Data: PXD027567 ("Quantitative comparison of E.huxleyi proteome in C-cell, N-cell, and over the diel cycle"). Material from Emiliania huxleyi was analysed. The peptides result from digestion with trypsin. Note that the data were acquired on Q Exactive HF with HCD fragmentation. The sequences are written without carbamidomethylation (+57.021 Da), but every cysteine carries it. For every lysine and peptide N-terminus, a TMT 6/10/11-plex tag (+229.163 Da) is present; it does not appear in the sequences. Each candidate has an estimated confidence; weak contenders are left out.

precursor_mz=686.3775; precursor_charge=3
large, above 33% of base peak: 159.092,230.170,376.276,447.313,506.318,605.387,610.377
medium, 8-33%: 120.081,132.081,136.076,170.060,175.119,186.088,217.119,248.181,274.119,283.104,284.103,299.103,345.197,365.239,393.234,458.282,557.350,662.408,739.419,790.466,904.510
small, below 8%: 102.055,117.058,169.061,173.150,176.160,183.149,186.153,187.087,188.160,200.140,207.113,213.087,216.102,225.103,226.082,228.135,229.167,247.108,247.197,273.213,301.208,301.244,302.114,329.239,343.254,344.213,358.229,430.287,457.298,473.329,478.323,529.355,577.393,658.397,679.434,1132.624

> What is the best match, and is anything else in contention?
YLVGQNIDWEYAK (confidence 0.99)

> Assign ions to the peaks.
E immonium	102.055
Y immonium	136.076
W immonium	159.092
GQ internal	186.088
NI-CO internal	200.140
NI internal	228.135
whole tag	230.170
DW-CO internal	274.119
DW internal	302.114
a1	365.239
y1	376.276
b1	393.234
y2-NH3	430.287
y2	447.313
a2	478.323
b2	506.318
a3	577.393
b3	605.387
y3	610.377
b4	662.408
y4	739.419
b5	790.466
b6	904.510
b8	1132.624

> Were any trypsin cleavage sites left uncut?
None present.

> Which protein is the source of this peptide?
Uncharacterized protein (EMIHUDRAFT_237306, R1EYG5), residues 67 to 79.